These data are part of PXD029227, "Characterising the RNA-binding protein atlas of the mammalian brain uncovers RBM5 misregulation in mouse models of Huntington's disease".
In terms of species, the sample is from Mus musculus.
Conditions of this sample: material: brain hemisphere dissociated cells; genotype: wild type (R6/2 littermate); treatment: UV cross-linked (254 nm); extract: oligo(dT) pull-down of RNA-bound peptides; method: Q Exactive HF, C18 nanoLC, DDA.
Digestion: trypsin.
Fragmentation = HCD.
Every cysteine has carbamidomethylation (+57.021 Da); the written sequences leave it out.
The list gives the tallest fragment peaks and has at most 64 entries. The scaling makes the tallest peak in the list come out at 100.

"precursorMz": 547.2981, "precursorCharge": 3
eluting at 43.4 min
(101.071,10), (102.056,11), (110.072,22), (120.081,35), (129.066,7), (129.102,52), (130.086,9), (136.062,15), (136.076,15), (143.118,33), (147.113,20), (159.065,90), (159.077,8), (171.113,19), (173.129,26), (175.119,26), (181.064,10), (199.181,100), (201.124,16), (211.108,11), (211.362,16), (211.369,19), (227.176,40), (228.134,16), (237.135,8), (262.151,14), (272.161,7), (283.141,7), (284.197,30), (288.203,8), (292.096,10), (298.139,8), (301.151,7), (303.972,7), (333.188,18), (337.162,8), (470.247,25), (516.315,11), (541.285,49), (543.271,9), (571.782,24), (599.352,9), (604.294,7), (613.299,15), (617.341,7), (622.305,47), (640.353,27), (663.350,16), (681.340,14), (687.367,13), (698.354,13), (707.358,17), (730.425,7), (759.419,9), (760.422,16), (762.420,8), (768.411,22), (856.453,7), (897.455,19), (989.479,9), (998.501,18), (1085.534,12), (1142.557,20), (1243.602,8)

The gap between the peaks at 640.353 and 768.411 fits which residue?
The step is 128.058; glutamine (Q) has residue mass 128.059 and matches it.

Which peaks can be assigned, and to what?
y1 at 175.119, y2 at 262.151, y3 at 333.188, y4 at 470.247, y5 at 541.285, y6 at 640.353, y7 at 768.411, y8 at 897.455, y9 at 998.501, y10 at 1085.534, y10(2+) at 543.271, y11 at 1142.557, y11(2+) at 571.782, y12 at 1243.602, y12(2+) at 622.305, y14(2+) at 707.358, b2 at 227.176, b3 at 284.197, y12-H2O(2+) at 613.299, y14-H2O(2+) at 698.354, a2 at 199.181, internal-LG-CO at 143.118, internal-TG at 159.077, internal-LG at 171.113, internal-QV at 228.134, internal-GLT at 272.161, imm Q at 101.071, imm E at 102.056, imm H at 110.072

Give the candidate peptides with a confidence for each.
LLGLTGSTEQVAHASR, 0.99

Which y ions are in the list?
y1, y2, y3, y4, y5, y6, y7, y8, y9, y10, y11, y12 and y14.